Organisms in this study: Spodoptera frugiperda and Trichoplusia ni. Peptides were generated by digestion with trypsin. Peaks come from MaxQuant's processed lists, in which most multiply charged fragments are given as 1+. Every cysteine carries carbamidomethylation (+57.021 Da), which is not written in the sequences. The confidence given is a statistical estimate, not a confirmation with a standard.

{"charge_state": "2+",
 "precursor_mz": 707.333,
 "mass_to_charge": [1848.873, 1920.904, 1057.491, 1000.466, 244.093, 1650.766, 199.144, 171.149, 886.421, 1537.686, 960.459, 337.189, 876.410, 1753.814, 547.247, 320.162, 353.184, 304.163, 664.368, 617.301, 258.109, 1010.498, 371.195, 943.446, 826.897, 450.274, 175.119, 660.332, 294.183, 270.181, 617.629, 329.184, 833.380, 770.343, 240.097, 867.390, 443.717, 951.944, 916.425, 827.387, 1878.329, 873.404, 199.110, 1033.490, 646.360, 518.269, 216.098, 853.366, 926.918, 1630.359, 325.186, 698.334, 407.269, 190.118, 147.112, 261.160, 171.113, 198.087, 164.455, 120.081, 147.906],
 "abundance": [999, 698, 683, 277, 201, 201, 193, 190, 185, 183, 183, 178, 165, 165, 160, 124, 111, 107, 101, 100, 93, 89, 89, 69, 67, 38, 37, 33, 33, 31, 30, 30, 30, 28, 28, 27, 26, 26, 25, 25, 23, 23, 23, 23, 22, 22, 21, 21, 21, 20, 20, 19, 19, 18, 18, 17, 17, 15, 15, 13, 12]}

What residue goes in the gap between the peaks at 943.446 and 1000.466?
Gap 57.020: glycine (G), residue mass 57.021.

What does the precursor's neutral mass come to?
The neutral mass is 1412.651 Da, from (m/z − 1.00728) × 2.

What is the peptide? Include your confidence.
GDALGGGPELGADER
Assignment confidence: almost certain

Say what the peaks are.
| m/z | ion |
|---|---|
| 175.119 | y1 +R |
| 304.163 | y2 +E |
| 547.247 | y5 +GAD |
| 660.332 | y6 +L |
| 886.421 | y8 +PE |
| 443.717 | y8²⁺ |
| 943.446 | y9 +G |
| 1000.466 | y10 +G |
| 1057.491 | y11 +G |
| 244.093 | b3 +GDA |
| 216.098 | a3 |
| 698.334 | precursor-H2O²⁺ |
| 371.195 | int. ELGA |

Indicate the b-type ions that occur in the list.
b3.

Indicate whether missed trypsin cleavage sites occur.
No, none.

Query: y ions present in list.
y1, y2, y5, y6, y8, y9, y10 and y11.